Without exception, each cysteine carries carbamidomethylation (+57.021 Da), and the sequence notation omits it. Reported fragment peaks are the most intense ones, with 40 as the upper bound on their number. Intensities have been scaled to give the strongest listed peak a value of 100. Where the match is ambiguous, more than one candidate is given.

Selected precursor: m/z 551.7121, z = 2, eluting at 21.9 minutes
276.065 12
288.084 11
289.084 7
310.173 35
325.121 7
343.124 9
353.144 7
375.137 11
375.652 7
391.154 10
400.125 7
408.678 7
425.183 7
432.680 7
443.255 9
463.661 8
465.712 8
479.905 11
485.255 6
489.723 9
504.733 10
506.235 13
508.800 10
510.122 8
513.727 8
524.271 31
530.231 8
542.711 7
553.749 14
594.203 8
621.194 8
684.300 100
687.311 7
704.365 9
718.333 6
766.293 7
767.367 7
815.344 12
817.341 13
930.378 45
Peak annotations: 276.065 internal CD, 288.084 b3, 310.173 y2, 524.271 y4, 542.711 parent-H2O++, 684.300 y5, 815.344 y6, 930.378 y7
Candidates:
* GDDMCDVYK - 0.99
Monoisotopic mass: 1101.4107 Da
Cleavages seen: 5 of 8
Precursor neutral mass: 1101.410 Da
Order not fixed by the main ion series: G1-D2, D6-V7, Y8-K9

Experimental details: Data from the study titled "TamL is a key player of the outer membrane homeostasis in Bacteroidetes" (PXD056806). The biological source of the sample is Flavobacterium johnsoniae. Experimental condition: medium: CYE medium. Digested with trypsin. What were the spectra measured on? timsTOF Pro.